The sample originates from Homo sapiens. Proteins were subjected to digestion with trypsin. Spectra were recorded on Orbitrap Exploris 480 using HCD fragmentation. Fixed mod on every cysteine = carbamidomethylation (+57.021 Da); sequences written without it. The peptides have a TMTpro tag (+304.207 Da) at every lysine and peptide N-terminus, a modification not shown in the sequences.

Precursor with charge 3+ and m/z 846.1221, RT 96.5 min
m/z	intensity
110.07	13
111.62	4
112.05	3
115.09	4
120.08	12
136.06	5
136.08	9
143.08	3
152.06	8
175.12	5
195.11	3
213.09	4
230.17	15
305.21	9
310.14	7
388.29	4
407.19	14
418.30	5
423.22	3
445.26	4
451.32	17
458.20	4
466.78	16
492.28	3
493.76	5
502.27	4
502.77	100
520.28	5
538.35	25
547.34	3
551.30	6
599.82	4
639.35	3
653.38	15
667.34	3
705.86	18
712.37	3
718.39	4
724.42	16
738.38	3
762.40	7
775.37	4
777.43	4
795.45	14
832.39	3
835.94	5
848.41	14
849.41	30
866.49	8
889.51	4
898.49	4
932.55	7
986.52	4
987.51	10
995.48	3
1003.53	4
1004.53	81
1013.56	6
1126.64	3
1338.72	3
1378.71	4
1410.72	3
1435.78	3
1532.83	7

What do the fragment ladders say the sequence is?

The precursor at m/z 846.1221, charge 3+, has a neutral mass of 2535.344 Da.

Take water plus a proton (19.018) as the start and read the y series from the C-terminus:
y1 451.32: +432.30 = K(+304.21)
y2 538.35: +87.03 = S
y3 653.38: +115.03 = D
y4 724.42: +71.04 = A
y5 795.45: +71.03 = A
y6 866.49: +71.04 = A
y7 1013.56: +147.07 = F
y8 1126.64: +113.08 = L/I
y10 1338.72: +212.08 = a gap that fits D + P (order open)
y11 1435.78: +97.06 = P
y12 1532.83: +97.05 = P
From the last y ion up to MH+: 1003.52 = residues left unassigned

b series, reading in from the N-terminus, initial value a proton (1.007):
b1 418.30: +417.29 = L/I with the terminal +304.21
b2 547.34: +129.04 = E
b(n) 889.51: +342.17 = a gap that fits R + W (order open)
b(n) 1004.53: +115.02 = D
b(n) 1410.72: +406.19 = residues left unassigned

From these steps alone: LE<gap 342.17>DPP<gap 212.08>LFAAADSK. I and L are not distinguished.

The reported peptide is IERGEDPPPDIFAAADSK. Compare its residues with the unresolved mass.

342.17: RGE, 342.165 by calculation
212.08: PD, 212.080 by calculation
Peptide mass: 2535.347 Da (calculated).

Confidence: confident
Matched peaks:
m/z 115.09: internal-AA-CO
m/z 120.08: F immonium
m/z 143.08: internal-AA
m/z 195.11: internal-PP
m/z 213.09: internal-DP
m/z 305.21: intact tag
m/z 310.14: internal-DPP
m/z 407.19: internal-DPPP
m/z 418.30: b1
m/z 423.22: internal-PPDI
m/z 445.26: b5^2+
m/z 451.32: y1
m/z 458.20: internal-RGED
m/z 493.76: b6-H2O^2+
m/z 502.77: b6^2+
m/z 520.28: internal-PPPDI
m/z 538.35: y2
m/z 547.34: b2
m/z 551.30: b7^2+
m/z 599.82: b8^2+
m/z 653.38: y3
m/z 667.34: internal-PPPDIF
m/z 705.86: b10^2+
m/z 718.39: y11^2+
m/z 724.42: y4
m/z 762.40: b11^2+
m/z 795.45: y5
m/z 835.94: b12^2+
m/z 866.49: y6
m/z 889.51: b5
m/z 986.52: b6-H2O
m/z 987.51: b6-NH3
m/z 1004.53: b6
m/z 1013.56: y7
m/z 1126.64: y8
m/z 1338.72: y10
m/z 1410.72: b10
m/z 1435.78: y11
m/z 1532.83: y12